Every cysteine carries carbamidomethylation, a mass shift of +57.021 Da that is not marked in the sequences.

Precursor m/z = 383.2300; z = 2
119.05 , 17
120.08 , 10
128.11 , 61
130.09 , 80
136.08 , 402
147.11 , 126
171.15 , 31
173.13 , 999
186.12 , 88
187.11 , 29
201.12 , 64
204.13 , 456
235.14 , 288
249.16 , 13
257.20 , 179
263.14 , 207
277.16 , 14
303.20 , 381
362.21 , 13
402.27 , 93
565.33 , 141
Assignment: SLYVVGK (0.99)
Modified residues: none | Share of listed intensity explained: 92% | Bond coverage: 5 of 6 | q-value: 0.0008 | Observed mass: 764.445 Da
Peak assignments: 173.13 -> a2 | 204.13 -> y2 | 136.08 -> imm. Y | 303.20 -> y3 | 235.14 -> internal YV-CO | 263.14 -> internal YV | 565.33 -> y5 | 147.11 -> y1 | 402.27 -> y4 | 186.12 -> y2-H2O | 130.09 -> y1-NH3 | 201.12 -> b2 | 187.11 -> y2-NH3 | 277.16 -> internal LY | 249.16 -> internal LY-CO | 362.21 -> internal YVV

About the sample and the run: Enzyme used for proteolysis: trypsin. Spectrometer: Q Exactive.